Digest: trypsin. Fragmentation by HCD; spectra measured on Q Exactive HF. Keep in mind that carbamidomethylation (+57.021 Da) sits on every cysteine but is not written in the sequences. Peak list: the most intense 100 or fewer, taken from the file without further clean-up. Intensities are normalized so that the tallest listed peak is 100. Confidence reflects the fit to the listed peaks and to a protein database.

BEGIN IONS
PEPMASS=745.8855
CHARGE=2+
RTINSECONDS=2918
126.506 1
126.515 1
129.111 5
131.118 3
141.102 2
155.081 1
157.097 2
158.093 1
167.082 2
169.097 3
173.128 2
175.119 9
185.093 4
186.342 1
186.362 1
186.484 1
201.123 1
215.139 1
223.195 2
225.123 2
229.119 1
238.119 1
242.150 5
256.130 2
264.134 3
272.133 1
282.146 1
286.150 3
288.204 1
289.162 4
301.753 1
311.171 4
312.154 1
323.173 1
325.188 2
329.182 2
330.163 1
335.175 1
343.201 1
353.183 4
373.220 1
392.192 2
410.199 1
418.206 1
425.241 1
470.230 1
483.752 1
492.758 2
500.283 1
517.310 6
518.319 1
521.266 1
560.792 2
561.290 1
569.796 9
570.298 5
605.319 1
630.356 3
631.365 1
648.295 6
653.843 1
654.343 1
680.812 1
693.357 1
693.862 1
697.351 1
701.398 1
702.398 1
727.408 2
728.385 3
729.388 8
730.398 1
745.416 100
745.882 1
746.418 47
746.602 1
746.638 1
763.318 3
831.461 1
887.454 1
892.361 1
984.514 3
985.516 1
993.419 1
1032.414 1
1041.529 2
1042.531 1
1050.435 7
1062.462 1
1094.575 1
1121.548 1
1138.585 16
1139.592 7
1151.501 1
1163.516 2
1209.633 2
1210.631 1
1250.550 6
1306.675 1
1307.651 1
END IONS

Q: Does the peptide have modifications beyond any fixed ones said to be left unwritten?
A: No modification to report.

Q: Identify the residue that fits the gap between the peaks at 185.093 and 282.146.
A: gap=97.053; residue=proline (P); residue mass=97.053

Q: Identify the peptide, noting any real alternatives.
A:
  PSPAPGPGTPTGTPTR - very strong

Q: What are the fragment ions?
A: 1138.585: y(12) | 569.796: y(12)++ | 175.119: y(1) | 729.388: y(7) | 1139.592: y(12) isotope | 570.298: y(12)++ isotope | 353.183: b(4) | 185.093: b(2) | 169.097: int(PA) | 984.514: y(10) | 264.134: b(3)-H2O | 1041.529: y(11) | 167.082: b(2)-H2O | 141.102: int(PA-CO) | 325.188: a(4) | 157.097: a(2) | 256.130: int(SPA) | 560.792: y(12)-H2O++ | 1209.633: y(13) | 492.758: y(10)++ | 158.093: y(1)-NH3 | 155.081: int(PG) | 985.516: y(10) isotope | 282.146: b(3) | 1306.675: y(14) | 653.843: y(14)++ | 561.290: y(12)-H2O++ isotope | 373.220: y(3) | 730.398: y(7) isotope | 654.343: y(14)++ isotope | 1121.548: y(12)-NH3 | 1042.531: y(11) isotope | 745.882: precursor++ | 238.119: int(SPA-H2O) | 323.173: int(PAPG) | 605.319: y(13)++ | 1210.631: y(13) isotope | 887.454: y(9) | 335.175: b(4)-H2O | 483.752: y(10)-H2O++ | 697.351: y(15)++ | 521.266: y(11)++

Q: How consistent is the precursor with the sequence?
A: The m/z should be 745.8835 in theory, so the error is +2.6 ppm.

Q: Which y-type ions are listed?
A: y1, y3, y7, y9, y10, y11, y12, y13, y14 and y15.

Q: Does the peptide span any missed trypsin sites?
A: It has none.

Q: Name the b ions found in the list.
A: b2, b3 and b4.